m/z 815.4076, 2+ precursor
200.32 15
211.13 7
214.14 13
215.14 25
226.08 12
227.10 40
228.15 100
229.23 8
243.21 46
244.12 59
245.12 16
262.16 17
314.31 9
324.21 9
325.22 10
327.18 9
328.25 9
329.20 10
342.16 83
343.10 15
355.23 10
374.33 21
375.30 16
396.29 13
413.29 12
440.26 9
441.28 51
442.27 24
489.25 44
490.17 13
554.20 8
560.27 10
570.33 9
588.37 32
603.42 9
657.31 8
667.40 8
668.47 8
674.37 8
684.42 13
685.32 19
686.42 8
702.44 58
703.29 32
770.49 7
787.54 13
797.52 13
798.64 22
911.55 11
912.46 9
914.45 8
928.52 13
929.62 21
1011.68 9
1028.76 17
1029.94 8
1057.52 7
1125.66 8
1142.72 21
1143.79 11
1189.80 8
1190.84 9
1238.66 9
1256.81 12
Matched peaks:
a2 200.32
b2-NH3 211.13
b2 228.15
y2-H2O 244.12
y2 262.16
a3 314.31
b3-H2O 324.21
b3-NH3 325.22
b3 342.16
a4 413.29
b4 441.28
a6 657.31
b6-H2O 667.40
b6-NH3 668.47
y6-NH3 684.42
b6 685.32
b6 iso1 686.42
b7-NH3 797.52
b8-H2O 911.55
y8-NH3 928.52
b8 929.62
b10-NH3 1125.66
b10 1142.72
b10 iso1 1143.79
y10 1189.80
b11-NH3 1238.66
Interpretation: NLNVPFEDVNILEN
Probability: 99%
Mods: none
Calculated mass: 1628.8046 Da
Precursor mass error: -2.4 ppm
Backbone bonds with an ion: 7 of 13
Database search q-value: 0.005
Order not fixed by the main ion series: N1-L2, P5-F6, E7-D8, V9-N10, E13-N14

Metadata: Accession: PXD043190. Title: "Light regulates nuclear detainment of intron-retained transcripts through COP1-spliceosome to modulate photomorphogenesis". Species of origin: Arabidopsis thaliana. Recorded for this sample: genotype: DCS4 overexpression (Flag tag); treatment: immunoprecipitation bait DCS4 (Flag tag). Digestion enzyme: trypsin. Fragment spectra were generated by HCD and measured on Orbitrap Fusion. Fragment m/z values are accurate only to about 0.5.